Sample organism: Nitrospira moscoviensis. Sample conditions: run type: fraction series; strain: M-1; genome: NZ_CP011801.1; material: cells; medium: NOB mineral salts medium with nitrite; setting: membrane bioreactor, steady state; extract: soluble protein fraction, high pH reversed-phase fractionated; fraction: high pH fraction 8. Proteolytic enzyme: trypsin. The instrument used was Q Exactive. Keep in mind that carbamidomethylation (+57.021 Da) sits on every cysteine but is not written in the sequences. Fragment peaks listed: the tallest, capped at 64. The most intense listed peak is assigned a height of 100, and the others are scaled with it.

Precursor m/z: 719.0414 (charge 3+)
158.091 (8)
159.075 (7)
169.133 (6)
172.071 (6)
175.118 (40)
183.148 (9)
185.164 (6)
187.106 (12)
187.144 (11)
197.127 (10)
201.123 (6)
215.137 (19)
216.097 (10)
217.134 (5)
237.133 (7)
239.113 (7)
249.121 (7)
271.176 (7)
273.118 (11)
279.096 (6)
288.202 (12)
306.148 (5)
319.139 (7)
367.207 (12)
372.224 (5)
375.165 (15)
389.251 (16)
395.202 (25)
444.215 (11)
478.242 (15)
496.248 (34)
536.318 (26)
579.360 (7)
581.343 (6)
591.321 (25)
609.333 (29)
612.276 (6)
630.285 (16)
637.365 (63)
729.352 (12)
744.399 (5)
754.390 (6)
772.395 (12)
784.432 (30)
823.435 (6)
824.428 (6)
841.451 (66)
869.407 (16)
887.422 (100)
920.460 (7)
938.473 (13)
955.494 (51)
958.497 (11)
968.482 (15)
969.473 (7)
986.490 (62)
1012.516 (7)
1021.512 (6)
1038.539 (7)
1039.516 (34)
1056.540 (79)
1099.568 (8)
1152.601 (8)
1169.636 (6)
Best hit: SAVHTLYDVITNGFTFTLR - very strong
Elemental formula: C99H151N25O29; Explained intensity: 88%; Cleavages seen: 16 of 18; Neutral mass: 2154.102 Da
Peak labels: 158.091 is y1-NH3; 159.075 is b2; 172.071 is internal NG; 175.118 is y1; 187.144 is internal TL-CO; 197.127 is internal TL-H2O; 215.137 is internal TL; 216.097 is internal TN; 237.133 is internal VH; 239.113 is internal HT; 249.121 is internal FT; 271.176 is y2-NH3; 273.118 is internal TNG; 279.096 is internal YD; 288.202 is y2; 319.139 is internal NGF; 367.207 is a4; 372.224 is y3-NH3; 389.251 is y3; 395.202 is b4; 444.215 is b8++; 478.242 is b5-H2O; 496.248 is b5; 536.318 is y4; 591.321 is b6-H2O; 609.333 is b6; 637.365 is y5; 744.399 is a7; 754.390 is b7-H2O; 772.395 is b7; 784.432 is y6; 823.435 is y7-H2O; 824.428 is y7-NH3; 841.451 is y7; 869.407 is b8-H2O; 887.422 is b8; 938.473 is y8-NH3; 955.494 is y8; 958.497 is a9; 968.482 is b9-H2O; 986.490 is b9; 1038.539 is y9-H2O; 1039.516 is y9-NH3; 1056.540 is y9; 1099.568 is b10; 1152.601 is y10-NH3; 1169.636 is y10